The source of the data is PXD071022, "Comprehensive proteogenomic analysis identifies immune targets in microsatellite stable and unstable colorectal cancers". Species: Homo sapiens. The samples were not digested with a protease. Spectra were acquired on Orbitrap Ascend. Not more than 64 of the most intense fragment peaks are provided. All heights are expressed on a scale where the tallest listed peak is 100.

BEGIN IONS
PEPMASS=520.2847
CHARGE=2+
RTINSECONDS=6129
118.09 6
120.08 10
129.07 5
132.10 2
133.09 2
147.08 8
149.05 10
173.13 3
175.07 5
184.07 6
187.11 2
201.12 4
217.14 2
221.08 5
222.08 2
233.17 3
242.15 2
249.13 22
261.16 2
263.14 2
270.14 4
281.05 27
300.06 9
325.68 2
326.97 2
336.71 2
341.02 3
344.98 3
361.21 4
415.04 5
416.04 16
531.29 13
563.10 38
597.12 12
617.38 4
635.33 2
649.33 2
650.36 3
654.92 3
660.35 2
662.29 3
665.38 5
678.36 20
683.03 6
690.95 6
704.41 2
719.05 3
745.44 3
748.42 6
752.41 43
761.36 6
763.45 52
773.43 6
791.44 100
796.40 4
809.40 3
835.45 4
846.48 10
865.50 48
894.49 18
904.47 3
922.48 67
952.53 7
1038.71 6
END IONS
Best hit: SSLSRFLMV 99%
Formula: C46H78N12O13S | Calculated mass: 1038.5532 Da | Mass error: +1.6 ppm | Share of listed intensity explained: 66% | Bond coverage: 8 of 8 | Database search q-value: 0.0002 | From protein: Homocysteine-responsive endoplasmic reticulum-resident ubiquitin-like domain member 1 protein (HERPUD1, Q15011) | Residues the ladder does not order: none
Peaks accounted for: b7 791.44, b8 922.48, a7 763.45, y7 865.50, y6 752.41, y2 249.13, b6 678.36, a8 894.49, b5 531.29, F immonium 120.08, a2 147.08, y8 952.53, b7-H2O 773.43, y1 118.09, y5 665.38, b2 175.07, b3-H2O 270.14, int SL 201.12, b8-H2O 904.47, a6 650.36, int FL-CO 233.17, int SL-CO 173.13, b6-H2O 660.35, int FL 261.16